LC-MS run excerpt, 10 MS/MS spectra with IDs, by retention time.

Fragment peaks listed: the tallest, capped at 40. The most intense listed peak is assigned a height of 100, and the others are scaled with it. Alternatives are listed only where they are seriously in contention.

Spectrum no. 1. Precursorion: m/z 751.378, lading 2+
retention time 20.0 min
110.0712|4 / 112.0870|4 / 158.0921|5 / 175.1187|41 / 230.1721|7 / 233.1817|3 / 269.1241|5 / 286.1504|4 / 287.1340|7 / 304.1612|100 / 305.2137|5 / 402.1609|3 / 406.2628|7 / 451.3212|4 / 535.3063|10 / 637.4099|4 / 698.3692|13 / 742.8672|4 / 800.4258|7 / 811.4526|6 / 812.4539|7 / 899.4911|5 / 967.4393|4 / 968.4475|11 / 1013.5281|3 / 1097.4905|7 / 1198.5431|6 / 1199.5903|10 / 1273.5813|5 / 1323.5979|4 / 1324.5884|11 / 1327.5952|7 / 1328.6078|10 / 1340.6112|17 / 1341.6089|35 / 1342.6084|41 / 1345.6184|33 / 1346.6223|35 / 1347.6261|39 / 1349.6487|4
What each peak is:
imm. R-NH3: 112.0870
y(1)-NH3+: 158.0921
y(1)+: 175.1187
y(2)-H2O+: 286.1504
y(2)-NH3+: 287.1340
y(2)+: 304.1612
intact tag: 305.2137
y(3)-NH3+: 402.1609
b(1)+: 406.2628
b(2)+: 535.3063
b(3)+: 698.3692
prec-NH3++: 742.8672
b(4)+: 811.4526
y(8)+: 967.4393
Candidate: [+304.2071]-TEYLSNADER (almost certain)
Explained intensity: 40%
Bonds covered: 6 of 9

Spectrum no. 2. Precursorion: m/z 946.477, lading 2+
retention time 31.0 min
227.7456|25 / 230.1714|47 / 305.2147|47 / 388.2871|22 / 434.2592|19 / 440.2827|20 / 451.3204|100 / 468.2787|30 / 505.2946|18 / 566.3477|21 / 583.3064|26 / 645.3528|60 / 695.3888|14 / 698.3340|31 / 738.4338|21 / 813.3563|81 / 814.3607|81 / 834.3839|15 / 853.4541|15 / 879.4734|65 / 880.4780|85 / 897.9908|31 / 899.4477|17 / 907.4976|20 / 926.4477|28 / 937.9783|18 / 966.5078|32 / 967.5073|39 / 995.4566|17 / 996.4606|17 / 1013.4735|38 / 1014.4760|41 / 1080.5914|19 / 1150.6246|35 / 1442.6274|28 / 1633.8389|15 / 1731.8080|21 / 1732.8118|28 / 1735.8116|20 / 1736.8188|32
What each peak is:
intact tag: 305.2147
a(1)+: 440.2827
y(1)+: 451.3204
b(1)+: 468.2787
y(2)+: 566.3477
b(2)+: 583.3064
y(3)+: 695.3888
b(3)+: 698.3340
b(4)+: 813.3563
b(4)+ isotope: 814.3607
y(5)+: 879.4734
b(5)+: 926.4477
y(6)+: 966.5078
y(6)+ isotope: 967.5073
b(6)-H2O+: 995.4566
b(6)-H2O+ isotope: 996.4606
b(6)+: 1013.4735
b(6)+ isotope: 1014.4760
Candidate: [+304.2071]-YDDDISPSEDK[+304.2071] (almost certain)
Explained intensity: 54%
Bonds covered: 9 of 10

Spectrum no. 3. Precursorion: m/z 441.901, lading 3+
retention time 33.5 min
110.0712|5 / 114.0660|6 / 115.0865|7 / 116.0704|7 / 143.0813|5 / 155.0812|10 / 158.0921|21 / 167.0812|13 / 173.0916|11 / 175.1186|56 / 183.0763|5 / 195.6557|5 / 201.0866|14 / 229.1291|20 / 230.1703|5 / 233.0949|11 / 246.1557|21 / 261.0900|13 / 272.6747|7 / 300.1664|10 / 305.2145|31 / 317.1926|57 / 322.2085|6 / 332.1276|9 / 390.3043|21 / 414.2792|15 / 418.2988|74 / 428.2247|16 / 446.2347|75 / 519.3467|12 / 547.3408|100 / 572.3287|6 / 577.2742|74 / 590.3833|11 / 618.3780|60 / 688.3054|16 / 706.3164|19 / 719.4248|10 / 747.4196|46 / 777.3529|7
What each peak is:
internal-AA-CO: 115.0865
internal-AA: 143.0813
y(1)-NH3+: 158.0921
internal-EA-CO: 173.0916
y(1)+: 175.1186
internal-EA-H2O: 183.0763
internal-EA: 201.0866
y(2)-NH3+: 229.1291
internal-EM-CO: 233.0949
y(2)+: 246.1557
internal-EM: 261.0900
y(3)-NH3+: 300.1664
intact tag: 305.2145
y(3)+: 317.1926
internal-AEM: 332.1276
a(1)+: 390.3043
b(1)+: 418.2988
y(4)-H2O+: 428.2247
y(4)+: 446.2347
a(2)+: 519.3467
b(2)+: 547.3408
y(5)+: 577.2742
a(3)+: 590.3833
b(3)+: 618.3780
y(6)-H2O+: 688.3054
y(6)+: 706.3164
a(4)+: 719.4248
b(4)+: 747.4196
y(7)+: 777.3529
Candidate: [+304.2071]-LEAEMEAAR (almost certain)
Explained intensity: 91%
Bonds covered: 8 of 8

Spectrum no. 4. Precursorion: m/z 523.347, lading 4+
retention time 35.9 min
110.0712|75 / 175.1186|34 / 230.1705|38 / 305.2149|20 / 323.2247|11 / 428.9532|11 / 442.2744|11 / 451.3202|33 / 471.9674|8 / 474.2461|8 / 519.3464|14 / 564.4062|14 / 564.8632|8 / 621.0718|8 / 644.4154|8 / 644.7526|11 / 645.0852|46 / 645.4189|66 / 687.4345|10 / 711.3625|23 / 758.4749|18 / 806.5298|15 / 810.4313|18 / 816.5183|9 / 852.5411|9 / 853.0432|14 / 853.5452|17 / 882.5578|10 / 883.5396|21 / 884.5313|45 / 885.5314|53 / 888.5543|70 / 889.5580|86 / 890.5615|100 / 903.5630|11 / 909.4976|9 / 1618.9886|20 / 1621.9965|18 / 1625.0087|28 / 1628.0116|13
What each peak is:
intact tag: 305.2149
b(3)+++: 428.9532
y(1)+: 451.3202
b(4)+++: 471.9674
y(2)+: 564.4062
y(4)+: 806.5298
Candidate: [+304.2071]-K[+304.2071]K[+304.2071]DELLK[+304.2071] (highly likely)
Explained intensity: 10%
Bonds covered: 4 of 6

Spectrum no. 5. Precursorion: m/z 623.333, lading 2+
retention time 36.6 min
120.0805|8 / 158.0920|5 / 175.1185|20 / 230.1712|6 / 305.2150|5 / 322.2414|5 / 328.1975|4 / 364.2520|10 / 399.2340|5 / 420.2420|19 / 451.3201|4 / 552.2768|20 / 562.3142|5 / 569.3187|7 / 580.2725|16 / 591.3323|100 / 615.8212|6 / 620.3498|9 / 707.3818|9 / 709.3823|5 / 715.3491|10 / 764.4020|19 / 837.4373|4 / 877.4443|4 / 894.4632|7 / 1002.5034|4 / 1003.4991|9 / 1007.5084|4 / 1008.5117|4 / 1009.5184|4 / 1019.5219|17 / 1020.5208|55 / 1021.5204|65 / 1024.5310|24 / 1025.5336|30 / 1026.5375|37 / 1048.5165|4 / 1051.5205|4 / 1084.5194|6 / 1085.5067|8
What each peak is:
imm. F: 120.0805
y(1)-NH3+: 158.0920
y(1)+: 175.1185
intact tag: 305.2150
y(3)-NH3+: 328.1975
a(1)+: 364.2520
b(3)-CH4SO+: 562.3142
prec-CH4SO++: 591.3323
y(5)+: 620.3498
y(6)+: 707.3818
b(4)-CH4SO+: 709.3823
b(5)-CH4SO+: 837.4373
b(6)-CH4SO+: 894.4632
Candidate: [+304.2071]-SM[+15.9949]SFQGIR (highly likely)
Explained intensity: 33%
Bonds covered: 3 of 7

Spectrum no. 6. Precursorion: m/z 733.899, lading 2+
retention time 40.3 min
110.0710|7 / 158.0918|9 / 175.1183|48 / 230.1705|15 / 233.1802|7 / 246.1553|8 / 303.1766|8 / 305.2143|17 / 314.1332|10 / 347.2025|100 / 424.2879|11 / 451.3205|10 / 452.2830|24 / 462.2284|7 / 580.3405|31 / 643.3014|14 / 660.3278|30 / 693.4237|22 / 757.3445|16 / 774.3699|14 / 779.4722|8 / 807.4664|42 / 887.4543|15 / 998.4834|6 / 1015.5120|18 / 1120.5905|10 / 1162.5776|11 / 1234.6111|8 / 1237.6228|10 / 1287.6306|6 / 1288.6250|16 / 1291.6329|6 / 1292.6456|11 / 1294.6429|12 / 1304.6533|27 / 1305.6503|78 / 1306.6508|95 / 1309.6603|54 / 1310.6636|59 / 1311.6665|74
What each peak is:
y(1)-NH3+: 158.0918
y(1)+: 175.1183
y(2)+: 246.1553
intact tag: 305.2143
internal-PTD: 314.1332
y(3)+: 347.2025
a(1)+: 424.2879
b(1)+: 452.2830
y(4)+: 462.2284
b(2)+: 580.3405
y(6)-NH3+: 643.3014
y(6)+: 660.3278
b(3)+: 693.4237
y(7)-NH3+: 757.3445
y(7)+: 774.3699
a(4)+: 779.4722
b(4)+: 807.4664
y(8)+: 887.4543
y(9)-NH3+: 998.4834
y(9)+: 1015.5120
b(7)+: 1120.5905
Candidate: [+304.2071]-FQLNPTDTAR (almost certain)
Explained intensity: 47%
Bonds covered: 8 of 9

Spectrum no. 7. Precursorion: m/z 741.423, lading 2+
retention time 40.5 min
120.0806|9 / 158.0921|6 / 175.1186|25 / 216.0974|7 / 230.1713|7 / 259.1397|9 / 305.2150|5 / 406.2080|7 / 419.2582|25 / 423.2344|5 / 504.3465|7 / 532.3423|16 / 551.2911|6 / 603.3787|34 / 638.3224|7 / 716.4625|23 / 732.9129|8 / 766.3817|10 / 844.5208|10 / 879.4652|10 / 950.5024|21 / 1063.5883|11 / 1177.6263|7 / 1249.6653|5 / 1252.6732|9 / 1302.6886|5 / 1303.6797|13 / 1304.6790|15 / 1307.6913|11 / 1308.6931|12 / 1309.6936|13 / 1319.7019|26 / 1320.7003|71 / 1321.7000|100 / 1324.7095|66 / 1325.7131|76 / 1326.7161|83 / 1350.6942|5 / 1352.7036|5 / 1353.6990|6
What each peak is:
imm. F: 120.0806
y(1)-NH3+: 158.0921
y(1)+: 175.1186
y(2)-NH3+: 259.1397
intact tag: 305.2150
y(3)-NH3+: 406.2080
b(1)+: 419.2582
y(3)+: 423.2344
a(2)+: 504.3465
b(2)+: 532.3423
y(4)+: 551.2911
b(3)+: 603.3787
y(5)+: 638.3224
b(4)+: 716.4625
prec-NH3++: 732.9129
y(6)+: 766.3817
b(5)+: 844.5208
y(7)+: 879.4652
y(8)+: 950.5024
y(9)+: 1063.5883
Candidate: [+304.2071]-NIAIQSQFTR (almost certain)
Explained intensity: 32%
Bonds covered: 8 of 9

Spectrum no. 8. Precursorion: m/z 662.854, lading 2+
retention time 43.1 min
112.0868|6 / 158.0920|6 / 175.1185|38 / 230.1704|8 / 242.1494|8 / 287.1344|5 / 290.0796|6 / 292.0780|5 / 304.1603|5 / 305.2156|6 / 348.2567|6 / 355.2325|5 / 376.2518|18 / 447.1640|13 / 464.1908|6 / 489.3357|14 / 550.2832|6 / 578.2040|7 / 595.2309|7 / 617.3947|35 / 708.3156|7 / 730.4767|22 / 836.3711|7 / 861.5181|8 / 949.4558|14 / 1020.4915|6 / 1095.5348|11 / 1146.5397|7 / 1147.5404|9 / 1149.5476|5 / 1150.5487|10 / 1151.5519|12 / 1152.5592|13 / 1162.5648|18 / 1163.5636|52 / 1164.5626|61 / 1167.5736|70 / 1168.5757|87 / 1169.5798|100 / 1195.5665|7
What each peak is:
imm. R-NH3: 112.0868
y(1)-NH3+: 158.0920
y(1)+: 175.1185
y(2)-NH3+: 287.1344
y(2)+: 304.1603
intact tag: 305.2156
a(1)+: 348.2567
internal-LQI: 355.2325
b(1)+: 376.2518
y(3)-NH3+: 447.1640
y(3)+: 464.1908
b(2)+: 489.3357
y(4)-NH3+: 578.2040
y(4)+: 595.2309
b(3)+: 617.3947
y(5)+: 708.3156
b(4)+: 730.4767
y(6)+: 836.3711
b(5)+: 861.5181
y(7)+: 949.4558
Candidate: [+304.2071]-ALQIMC[+57.0215]ER (almost certain)
Explained intensity: 32%
Bonds covered: 7 of 7

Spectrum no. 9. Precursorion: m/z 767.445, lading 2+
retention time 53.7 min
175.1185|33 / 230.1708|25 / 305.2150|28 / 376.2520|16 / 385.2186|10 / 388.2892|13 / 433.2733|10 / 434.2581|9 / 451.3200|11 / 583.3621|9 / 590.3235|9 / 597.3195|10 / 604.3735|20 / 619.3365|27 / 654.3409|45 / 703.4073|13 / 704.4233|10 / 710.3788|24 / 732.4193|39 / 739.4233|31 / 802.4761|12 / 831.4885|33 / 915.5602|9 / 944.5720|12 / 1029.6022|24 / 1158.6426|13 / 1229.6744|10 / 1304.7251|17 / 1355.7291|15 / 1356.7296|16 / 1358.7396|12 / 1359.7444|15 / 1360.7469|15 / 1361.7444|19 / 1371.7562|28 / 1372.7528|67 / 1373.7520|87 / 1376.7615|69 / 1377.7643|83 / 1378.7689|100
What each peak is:
y(1)+: 175.1185
intact tag: 305.2150
b(1)+: 376.2520
y(3)-NH3+: 385.2186
y(5)+: 590.3235
b(3)+: 619.3365
y(6)+: 703.4073
a(4)+: 704.4233
b(4)+: 732.4193
y(7)+: 802.4761
b(5)+: 831.4885
y(8)+: 915.5602
b(6)+: 944.5720
y(9)+: 1029.6022
y(10)+: 1158.6426
b(9)-NH3+: 1229.6744
Candidate: [+304.2071]-AENLVLSTNLR (highly likely)
Explained intensity: 28%
Bonds covered: 7 of 10

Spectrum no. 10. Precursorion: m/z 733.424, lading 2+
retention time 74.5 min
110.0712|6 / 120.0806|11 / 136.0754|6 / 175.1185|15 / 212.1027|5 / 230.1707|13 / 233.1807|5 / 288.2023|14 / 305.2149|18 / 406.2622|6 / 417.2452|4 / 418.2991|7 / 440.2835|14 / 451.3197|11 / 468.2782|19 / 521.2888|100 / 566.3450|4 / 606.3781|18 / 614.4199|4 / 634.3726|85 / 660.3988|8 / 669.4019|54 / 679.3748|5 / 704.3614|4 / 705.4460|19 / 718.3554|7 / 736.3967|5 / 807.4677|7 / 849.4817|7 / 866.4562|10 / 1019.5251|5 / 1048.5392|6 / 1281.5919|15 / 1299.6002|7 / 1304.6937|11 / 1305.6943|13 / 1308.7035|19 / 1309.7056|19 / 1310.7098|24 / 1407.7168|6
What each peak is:
imm. F: 120.0806
y(1)+: 175.1185
y(2)+: 288.2023
intact tag: 305.2149
y(3)+: 417.2452
b(1)+: 418.2991
b(3)+: 660.3988
b(4)+: 807.4677
y(8)+: 1048.5392
Candidate: [+304.2071]-INQFIEEIR (highly likely)
Explained intensity: 15%
Bonds covered: 6 of 8

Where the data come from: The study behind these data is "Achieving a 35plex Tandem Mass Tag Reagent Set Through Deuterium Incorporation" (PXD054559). The sample comes from Homo sapiens. Sample conditions: material: cells. Digestion: trypsin. These are HCD spectra.